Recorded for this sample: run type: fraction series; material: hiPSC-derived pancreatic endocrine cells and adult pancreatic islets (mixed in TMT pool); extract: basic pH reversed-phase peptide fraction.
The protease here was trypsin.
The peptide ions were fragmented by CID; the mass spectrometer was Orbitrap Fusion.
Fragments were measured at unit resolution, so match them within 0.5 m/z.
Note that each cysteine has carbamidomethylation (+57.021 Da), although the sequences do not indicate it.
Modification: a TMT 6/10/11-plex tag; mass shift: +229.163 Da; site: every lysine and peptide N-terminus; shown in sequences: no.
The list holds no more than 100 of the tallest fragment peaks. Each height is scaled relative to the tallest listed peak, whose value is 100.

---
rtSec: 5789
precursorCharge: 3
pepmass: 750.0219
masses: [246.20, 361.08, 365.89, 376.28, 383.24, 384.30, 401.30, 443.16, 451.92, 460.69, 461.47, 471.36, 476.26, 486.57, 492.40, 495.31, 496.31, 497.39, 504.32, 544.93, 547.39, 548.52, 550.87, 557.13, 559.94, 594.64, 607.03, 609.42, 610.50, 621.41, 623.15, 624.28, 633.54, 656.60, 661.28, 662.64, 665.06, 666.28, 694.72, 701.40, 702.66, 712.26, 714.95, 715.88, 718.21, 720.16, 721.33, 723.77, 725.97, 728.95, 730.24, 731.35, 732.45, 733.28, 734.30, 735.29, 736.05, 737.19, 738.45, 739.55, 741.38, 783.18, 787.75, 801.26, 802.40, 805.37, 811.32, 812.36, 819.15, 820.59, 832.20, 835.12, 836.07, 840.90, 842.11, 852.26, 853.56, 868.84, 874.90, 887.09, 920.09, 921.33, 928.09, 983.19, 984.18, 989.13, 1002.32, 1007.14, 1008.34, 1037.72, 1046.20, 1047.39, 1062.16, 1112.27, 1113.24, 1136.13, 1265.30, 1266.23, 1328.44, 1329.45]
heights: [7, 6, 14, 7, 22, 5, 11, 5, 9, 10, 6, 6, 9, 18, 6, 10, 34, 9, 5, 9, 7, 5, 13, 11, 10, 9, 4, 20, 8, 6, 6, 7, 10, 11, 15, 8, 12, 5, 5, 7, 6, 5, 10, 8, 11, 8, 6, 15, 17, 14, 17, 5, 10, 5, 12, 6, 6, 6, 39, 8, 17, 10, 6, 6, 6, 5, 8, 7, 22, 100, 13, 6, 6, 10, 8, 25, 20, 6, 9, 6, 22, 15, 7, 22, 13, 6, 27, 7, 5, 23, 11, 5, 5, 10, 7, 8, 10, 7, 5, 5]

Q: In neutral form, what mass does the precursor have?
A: First m/z − 1.00728, then × 3: 2247.044 Da.

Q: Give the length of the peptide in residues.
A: The peptide is 18 residues long.

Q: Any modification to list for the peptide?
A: The answer is no.

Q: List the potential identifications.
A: MDANSATSEEMNEIIHAR
Certainty: almost certain
Competing matches: none close

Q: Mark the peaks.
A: y2 at 246.20, b1 at 361.08, y3 at 383.24, y3+i at 384.30, b2 at 476.26, y4 at 496.31, y4+i at 497.39, b3 at 547.39, y9(2+) at 557.13, b9-H2O(2+) at 559.94, y5 at 609.42, y5+i at 610.50, y10(2+) at 621.41, b10(2+) at 633.54, b4 at 661.28, y11(2+) at 665.06, b5-H2O at 730.24, y6 at 738.45, y6+i at 739.55, b6-H2O at 801.26, b6-NH3 at 802.40, b13-H2O(2+) at 811.32, b13(2+) at 820.59, y7 at 852.26, y16(2+) at 887.09, b16(2+) at 1002.32, b17(2+) at 1037.72

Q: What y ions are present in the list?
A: y2, y3, y4, y5, y6, y7, y9, y10, y11 and y16.

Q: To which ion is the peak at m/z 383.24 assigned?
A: The ion y3 accounts for m/z 383.24: the last 3 residues (HAR), charge 1+.

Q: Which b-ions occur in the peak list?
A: b1, b2, b3, b4, b10, b13, b16 and b17.